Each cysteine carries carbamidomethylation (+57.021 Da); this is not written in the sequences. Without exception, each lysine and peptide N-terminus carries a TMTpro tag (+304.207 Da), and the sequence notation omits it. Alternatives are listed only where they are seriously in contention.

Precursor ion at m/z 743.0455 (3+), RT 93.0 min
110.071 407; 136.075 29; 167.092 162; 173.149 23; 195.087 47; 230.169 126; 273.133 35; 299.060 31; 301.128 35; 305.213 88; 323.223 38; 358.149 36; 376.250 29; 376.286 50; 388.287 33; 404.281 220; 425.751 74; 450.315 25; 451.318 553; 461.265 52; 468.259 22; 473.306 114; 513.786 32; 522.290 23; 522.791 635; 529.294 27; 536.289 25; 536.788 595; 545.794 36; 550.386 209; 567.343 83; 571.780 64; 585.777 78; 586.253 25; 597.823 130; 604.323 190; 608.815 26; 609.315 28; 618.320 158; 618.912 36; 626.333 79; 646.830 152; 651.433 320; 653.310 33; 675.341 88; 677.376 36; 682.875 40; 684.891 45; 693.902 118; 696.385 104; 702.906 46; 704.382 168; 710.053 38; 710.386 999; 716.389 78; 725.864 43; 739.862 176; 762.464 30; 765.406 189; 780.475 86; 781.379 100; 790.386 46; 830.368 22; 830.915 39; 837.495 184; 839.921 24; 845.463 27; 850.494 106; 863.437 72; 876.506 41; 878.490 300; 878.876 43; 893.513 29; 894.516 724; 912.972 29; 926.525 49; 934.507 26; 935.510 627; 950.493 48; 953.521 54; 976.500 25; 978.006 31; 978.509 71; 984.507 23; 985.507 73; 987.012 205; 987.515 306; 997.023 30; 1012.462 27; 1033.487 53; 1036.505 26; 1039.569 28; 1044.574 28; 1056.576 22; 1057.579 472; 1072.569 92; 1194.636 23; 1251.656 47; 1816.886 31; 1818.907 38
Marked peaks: 451.318 = y1 +K, 550.386 = y2 +V, 651.433 = y3 +T, 780.475 = y4 +E, 837.495 = y5 +G, 894.516 = y6 +G, 1057.579 = y7 +Y, 529.294 = y7²⁺, 1194.636 = y8 +H, 597.823 = y8²⁺, 1251.656 = y9 +G, 626.333 = y9²⁺, 682.875 = y10²⁺ +I, 404.281 = b1 +V, 567.343 = b2 +Y, 696.385 = b3 +E, 1033.487 = b6 +S[Phospho]IG, 585.777 = b7²⁺ +H, 762.464 = y4-H2O, 876.506 = y6-H2O, 1039.569 = y7-H2O, 863.437 = y13-H3PO4²⁺, 765.406 = b4-H3PO4, 878.490 = b5-H3PO4, 935.510 = b6-H3PO4, 1072.569 = b7-H3PO4, 536.788 = b7-H3PO4²⁺, 618.320 = b8-H3PO4²⁺, 646.830 = b9-H3PO4²⁺, 675.341 = b10-H3PO4²⁺, 739.862 = b11-H3PO4²⁺, 790.386 = b12-H3PO4²⁺, 830.368 = b12-H2O²⁺, 839.921 = b13-H3PO4²⁺, 376.286 = a1, 710.386 = p-H3PO4³⁺, 167.092 = internal-GH-CO, 195.087 = internal-GH, 273.133 = internal-HY-CO, 301.128 = internal-HY, 358.149 = internal-GHY, 110.071 = H immonium, 136.075 = Y immonium, 305.213 = tag ion
Proposed sequence: VYES[Phospho]IGHYGGETVK
Match probability: 99%
Modified residues: phosphorylation on S4
Precursor error: -3.2 ppm
Explained intensity: 68%
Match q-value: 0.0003
Measured neutral mass: 2226.115 Da

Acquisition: Conditions of this sample: fraction: 1. Protease for the digest: trypsin. Spectra were acquired by HCD fragmentation.